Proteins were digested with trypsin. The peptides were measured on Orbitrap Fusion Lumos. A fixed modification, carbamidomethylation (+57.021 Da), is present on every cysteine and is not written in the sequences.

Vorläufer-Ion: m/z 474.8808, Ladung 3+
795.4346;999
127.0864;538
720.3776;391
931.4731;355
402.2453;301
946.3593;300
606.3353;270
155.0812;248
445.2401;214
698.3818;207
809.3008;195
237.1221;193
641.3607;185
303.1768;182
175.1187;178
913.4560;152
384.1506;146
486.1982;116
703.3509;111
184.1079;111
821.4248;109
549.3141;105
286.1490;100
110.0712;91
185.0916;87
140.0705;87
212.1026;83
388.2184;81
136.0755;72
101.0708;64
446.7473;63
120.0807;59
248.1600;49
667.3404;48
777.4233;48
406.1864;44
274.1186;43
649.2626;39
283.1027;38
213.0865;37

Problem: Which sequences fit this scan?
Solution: TYIVHCQDCAR, probability 0.99

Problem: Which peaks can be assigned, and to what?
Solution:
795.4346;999 [unassigned]
127.0864;538 [unassigned]
720.3776;391 [unassigned]
931.4731;355 [unassigned]
402.2453;301 [unassigned]
946.3593;300 [y7]
606.3353;270 [unassigned]
155.0812;248 [unassigned]
445.2401;214 [unassigned]
698.3818;207 [unassigned]
809.3008;195 [y6]
237.1221;193 [a2]
641.3607;185 [unassigned]
303.1768;182 [unassigned]
175.1187;178 [y1]
913.4560;152 [unassigned]
384.1506;146 [unassigned]
486.1982;116 [unassigned]
703.3509;111 [unassigned]
184.1079;111 [unassigned]
821.4248;109 [unassigned]
549.3141;105 [unassigned]
286.1490;100 [unassigned]
110.0712;91 [immonium H]
185.0916;87 [unassigned]
140.0705;87 [unassigned]
212.1026;83 [unassigned]
388.2184;81 [unassigned]
136.0755;72 [immonium Y]
101.0708;64 [immonium Q]
446.7473;63 [unassigned]
120.0807;59 [unassigned]
248.1600;49 [unassigned]
667.3404;48 [unassigned]
777.4233;48 [unassigned]
406.1864;44 [y3]
274.1186;43 [unassigned]
649.2626;39 [unassigned]
283.1027;38 [unassigned]
213.0865;37 [unassigned]

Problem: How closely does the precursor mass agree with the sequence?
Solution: The calculated m/z equals 474.8799; accordingly, the error equals +1.8 ppm.

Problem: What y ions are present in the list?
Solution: y1, y3, y6 and y7.

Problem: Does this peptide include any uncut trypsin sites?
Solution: It has none.

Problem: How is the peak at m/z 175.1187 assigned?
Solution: The peak at m/z 175.1187 comes from y1, that is, the last residue (R), charge 1+.